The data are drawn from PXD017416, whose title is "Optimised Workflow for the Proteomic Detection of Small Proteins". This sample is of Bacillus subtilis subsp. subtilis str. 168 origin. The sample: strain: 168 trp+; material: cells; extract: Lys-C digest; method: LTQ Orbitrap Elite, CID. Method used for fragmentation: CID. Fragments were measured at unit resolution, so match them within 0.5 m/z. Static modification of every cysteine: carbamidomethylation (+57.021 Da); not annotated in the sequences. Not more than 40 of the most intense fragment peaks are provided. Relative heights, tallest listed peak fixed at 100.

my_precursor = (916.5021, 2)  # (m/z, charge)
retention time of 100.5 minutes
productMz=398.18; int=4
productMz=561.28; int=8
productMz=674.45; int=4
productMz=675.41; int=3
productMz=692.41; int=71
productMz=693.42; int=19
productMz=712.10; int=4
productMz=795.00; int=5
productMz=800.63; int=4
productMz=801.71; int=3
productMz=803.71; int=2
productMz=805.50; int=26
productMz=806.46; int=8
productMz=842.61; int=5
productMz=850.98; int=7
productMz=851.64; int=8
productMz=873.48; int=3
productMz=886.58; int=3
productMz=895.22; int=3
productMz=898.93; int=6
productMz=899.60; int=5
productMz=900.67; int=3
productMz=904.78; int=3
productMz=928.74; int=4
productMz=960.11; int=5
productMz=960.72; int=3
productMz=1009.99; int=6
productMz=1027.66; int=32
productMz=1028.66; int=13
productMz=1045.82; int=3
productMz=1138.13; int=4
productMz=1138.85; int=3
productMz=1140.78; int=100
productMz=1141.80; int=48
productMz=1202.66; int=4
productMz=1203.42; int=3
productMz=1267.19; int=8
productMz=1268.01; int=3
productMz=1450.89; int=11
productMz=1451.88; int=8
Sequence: LLTTRSQQVLPNADYL
P(correct): 90%
Close rivals: none found
Precursor error: +3.1 ppm | Explained intensity: 72% | Protein's organism: Bacillus subtilis | Observed mass: 1830.990 Da | Order not shown by the fragments: T3-Q7, P11-L16
Fragment ions:
674.45  y6-H2O
692.41  y6
693.42  y6 isotope
800.63  b7
803.71  y14²⁺
805.50  y7
806.46  y7 isotope
886.58  y8-H2O
928.74  b8
1027.66  b9
1028.66  b9 isotope
1140.78  b10
1141.80  b10 isotope